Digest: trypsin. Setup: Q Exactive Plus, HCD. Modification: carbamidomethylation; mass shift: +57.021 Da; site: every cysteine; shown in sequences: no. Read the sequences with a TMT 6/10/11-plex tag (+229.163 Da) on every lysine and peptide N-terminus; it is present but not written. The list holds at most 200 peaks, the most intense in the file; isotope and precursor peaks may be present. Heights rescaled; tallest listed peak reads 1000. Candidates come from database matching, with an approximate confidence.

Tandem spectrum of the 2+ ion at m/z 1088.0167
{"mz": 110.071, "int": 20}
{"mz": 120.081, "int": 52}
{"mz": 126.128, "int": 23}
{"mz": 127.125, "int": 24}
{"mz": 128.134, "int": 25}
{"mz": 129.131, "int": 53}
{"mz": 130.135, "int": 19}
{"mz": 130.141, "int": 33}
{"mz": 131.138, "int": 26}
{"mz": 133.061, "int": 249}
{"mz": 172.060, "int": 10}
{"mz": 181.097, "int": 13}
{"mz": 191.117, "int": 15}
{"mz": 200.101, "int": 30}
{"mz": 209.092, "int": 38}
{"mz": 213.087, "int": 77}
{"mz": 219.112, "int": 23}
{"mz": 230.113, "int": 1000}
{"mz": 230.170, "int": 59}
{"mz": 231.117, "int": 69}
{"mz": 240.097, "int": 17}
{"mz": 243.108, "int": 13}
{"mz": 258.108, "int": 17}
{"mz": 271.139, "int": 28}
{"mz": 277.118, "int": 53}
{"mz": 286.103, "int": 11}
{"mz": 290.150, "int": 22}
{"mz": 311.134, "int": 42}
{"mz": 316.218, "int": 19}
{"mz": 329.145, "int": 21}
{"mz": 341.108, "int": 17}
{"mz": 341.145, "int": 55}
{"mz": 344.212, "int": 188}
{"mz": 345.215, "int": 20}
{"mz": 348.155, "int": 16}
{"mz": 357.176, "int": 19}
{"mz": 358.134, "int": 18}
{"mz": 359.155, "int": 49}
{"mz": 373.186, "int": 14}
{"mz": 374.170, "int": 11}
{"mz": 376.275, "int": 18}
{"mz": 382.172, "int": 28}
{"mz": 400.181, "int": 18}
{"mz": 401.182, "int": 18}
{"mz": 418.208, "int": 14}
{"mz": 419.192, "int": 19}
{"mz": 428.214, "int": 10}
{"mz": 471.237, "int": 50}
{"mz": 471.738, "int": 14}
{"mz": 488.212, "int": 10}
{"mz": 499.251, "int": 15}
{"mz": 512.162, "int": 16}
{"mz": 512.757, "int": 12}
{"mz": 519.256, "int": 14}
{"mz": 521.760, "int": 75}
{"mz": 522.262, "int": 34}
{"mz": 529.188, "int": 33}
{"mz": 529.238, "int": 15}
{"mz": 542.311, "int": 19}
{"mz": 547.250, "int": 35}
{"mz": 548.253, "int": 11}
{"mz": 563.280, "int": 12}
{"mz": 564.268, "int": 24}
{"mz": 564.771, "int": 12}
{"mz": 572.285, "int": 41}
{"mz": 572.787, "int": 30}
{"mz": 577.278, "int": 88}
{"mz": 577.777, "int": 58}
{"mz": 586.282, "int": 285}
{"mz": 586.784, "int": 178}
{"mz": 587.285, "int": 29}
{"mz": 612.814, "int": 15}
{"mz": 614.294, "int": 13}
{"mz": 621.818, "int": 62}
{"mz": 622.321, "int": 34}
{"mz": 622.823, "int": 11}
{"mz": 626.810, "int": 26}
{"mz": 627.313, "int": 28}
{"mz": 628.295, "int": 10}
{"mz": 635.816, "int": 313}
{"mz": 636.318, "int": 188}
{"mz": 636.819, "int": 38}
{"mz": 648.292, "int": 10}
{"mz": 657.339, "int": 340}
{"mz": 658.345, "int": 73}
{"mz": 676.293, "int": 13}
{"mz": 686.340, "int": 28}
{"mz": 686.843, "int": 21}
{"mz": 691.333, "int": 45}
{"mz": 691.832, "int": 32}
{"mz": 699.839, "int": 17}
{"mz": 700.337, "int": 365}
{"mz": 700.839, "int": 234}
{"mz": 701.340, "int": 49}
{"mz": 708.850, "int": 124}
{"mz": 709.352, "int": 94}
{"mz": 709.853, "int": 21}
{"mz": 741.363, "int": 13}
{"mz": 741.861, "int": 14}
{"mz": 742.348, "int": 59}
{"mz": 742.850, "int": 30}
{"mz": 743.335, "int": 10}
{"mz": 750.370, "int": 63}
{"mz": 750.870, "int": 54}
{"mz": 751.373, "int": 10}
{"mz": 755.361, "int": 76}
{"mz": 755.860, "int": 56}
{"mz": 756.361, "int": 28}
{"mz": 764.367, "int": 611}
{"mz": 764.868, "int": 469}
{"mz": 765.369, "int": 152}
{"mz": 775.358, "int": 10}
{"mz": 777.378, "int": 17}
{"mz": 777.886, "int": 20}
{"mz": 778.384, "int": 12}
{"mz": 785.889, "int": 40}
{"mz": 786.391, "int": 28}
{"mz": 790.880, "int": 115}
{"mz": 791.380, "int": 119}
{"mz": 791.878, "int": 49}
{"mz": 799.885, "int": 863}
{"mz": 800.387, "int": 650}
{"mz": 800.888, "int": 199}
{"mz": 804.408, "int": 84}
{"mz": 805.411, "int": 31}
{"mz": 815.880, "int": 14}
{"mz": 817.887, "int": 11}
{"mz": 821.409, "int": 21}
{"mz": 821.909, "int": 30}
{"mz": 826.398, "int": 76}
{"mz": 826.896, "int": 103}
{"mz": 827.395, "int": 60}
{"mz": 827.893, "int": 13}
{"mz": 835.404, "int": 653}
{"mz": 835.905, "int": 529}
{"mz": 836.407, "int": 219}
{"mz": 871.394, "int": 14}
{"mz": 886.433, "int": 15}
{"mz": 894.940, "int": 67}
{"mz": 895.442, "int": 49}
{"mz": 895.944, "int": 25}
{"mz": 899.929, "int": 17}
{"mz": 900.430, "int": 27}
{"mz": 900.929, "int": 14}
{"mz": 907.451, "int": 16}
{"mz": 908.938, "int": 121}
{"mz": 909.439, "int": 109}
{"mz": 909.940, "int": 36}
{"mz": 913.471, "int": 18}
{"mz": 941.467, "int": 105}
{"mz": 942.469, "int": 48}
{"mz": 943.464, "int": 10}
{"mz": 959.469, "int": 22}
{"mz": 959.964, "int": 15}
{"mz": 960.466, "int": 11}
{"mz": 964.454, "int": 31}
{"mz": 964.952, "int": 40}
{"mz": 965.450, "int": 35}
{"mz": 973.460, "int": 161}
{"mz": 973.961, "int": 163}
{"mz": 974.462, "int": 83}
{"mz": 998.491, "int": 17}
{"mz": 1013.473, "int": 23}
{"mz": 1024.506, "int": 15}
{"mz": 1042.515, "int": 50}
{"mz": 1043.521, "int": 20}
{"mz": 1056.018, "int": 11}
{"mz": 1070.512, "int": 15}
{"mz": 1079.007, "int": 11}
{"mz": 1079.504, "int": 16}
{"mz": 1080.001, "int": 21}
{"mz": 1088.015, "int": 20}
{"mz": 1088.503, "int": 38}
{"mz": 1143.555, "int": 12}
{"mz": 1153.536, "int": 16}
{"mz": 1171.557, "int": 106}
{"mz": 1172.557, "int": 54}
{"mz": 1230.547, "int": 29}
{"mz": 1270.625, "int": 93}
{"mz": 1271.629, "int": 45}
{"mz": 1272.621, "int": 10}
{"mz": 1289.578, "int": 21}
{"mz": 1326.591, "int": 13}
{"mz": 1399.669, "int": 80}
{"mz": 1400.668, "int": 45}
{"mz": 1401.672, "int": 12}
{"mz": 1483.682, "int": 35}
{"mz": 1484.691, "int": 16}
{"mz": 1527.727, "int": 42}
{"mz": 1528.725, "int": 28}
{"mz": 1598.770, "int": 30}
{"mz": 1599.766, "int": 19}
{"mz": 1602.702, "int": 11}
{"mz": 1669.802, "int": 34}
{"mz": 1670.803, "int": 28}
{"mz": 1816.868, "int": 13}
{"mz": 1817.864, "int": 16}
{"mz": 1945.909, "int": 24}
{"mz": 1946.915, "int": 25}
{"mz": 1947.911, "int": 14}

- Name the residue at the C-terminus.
  N, asparagine.

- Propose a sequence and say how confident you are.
  NPTDFHTEVEQAAFEPN (0.99)

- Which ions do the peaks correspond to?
  133.06: y1
230.11: y2
359.16: y3
648.29: y6
344.21: b1
542.31: b3
657.34: b4
804.41: b5
941.47: b6
1042.52: b7
1171.56: b8
586.28: b8^2+
1270.63: b9
635.82: b9^2+
1399.67: b10
700.34: b10^2+
1527.73: b11
764.37: b11^2+
1598.77: b12
799.89: b12^2+
1669.80: b13
835.40: b13^2+
1816.87: b14
908.94: b14^2+
1945.91: b15
973.46: b15^2+
213.09: y2-17
341.15: y3-18
488.21: y4-18
1024.51: b7-18
1153.54: b8-18
577.28: b8-18^2+
626.81: b9-18^2+
691.33: b10-18^2+
755.36: b11-18^2+
790.88: b12-18^2+
826.40: b13-18^2+
826.90: b13-17^2+
899.93: b14-18^2+
900.43: b14-17^2+
964.45: b15-18^2+
1013.47: b16-17^2+
316.22: a1
913.47: a6
1143.56: a8
1079.01: precursor-18^2+
1079.50: precursor-17^2+
1088.02: precursor^2+
191.12: int AF-28
200.10: int QA
219.11: int AF
240.10: int EQ-18
258.11: int EQ
271.14: int QAA
277.12: int FE
290.15: int AAF
311.13: int EQA-18
329.15: int EQA
348.16: int AFE
357.18: int VEQ
374.17: int FEP
400.18: int EQAA
418.21: int QAAF
419.19: int AAFE
428.21: int VEQA
110.07: imm. H
120.08: imm. F
230.17: tag ion
126.13: reporter
127.13: reporter
128.13: reporter
129.13: reporter
130.14: reporter
130.14: reporter
131.14: reporter
231.12: y2 iso1
345.22: b1 iso1
577.78: b8-18^2+ iso1
586.78: b8^2+ iso1
587.29: b8^2+ iso2
627.31: b9-18^2+ iso1
636.32: b9^2+ iso1
636.82: b9^2+ iso2
658.35: b4 iso1
691.83: b10-18^2+ iso1
700.84: b10^2+ iso1
701.34: b10^2+ iso2
755.86: b11-18^2+ iso1
756.36: b11-18^2+ iso2
764.87: b11^2+ iso1
765.37: b11^2+ iso2
791.38: b12-18^2+ iso1
791.88: b12-18^2+ iso2
800.39: b12^2+ iso1
800.89: b12^2+ iso2
805.41: b5 iso1
827.40: b13-17^2+ iso1
827.89: b13-17^2+ iso2
835.91: b13^2+ iso1
836.41: b13^2+ iso2
900.93: b14-17^2+ iso1
909.44: b14^2+ iso1
909.94: b14^2+ iso2
942.47: b6 iso1
943.46: b6 iso2
964.95: b15-18^2+ iso1
965.45: b15-18^2+ iso2
973.96: b15^2+ iso1
974.46: b15^2+ iso2
1043.52: b7 iso1
1080.00: precursor-17^2+ iso1
1172.56: b8 iso1
1271.63: b9 iso1
1400.67: b10 iso1
1401.67: b10 iso2
1528.73: b11 iso1
1599.77: b12 iso1
1670.80: b13 iso1
1817.86: b14 iso1
1946.92: b15 iso1
1947.91: b15 iso2